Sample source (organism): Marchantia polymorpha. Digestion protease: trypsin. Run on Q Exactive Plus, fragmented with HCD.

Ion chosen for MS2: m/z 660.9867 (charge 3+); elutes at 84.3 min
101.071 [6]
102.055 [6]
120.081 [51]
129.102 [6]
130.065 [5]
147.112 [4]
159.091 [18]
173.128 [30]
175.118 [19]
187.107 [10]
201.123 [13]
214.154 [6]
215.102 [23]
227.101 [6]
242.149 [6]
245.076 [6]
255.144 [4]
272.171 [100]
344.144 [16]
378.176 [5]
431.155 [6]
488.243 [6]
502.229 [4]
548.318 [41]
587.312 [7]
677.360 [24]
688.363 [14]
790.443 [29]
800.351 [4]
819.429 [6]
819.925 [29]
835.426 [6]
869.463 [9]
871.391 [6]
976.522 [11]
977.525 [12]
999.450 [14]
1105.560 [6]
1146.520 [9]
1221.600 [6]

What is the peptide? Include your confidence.
1. SLEFDHAAQFFTVTDPR (0.99)

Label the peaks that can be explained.
101.071: imm Q | 102.055: imm E | 120.081: imm F | 173.128: a2 | 175.118: y1 | 201.123: b2 | 255.144: y2-NH3 | 272.171: y2 | 488.243: y4 | 587.312: y5 | 688.363: y6 | 800.351: b7 | 835.426: y7 | 871.391: b8 | 999.450: b9 | 1146.520: b10

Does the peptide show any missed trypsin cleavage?
Zero.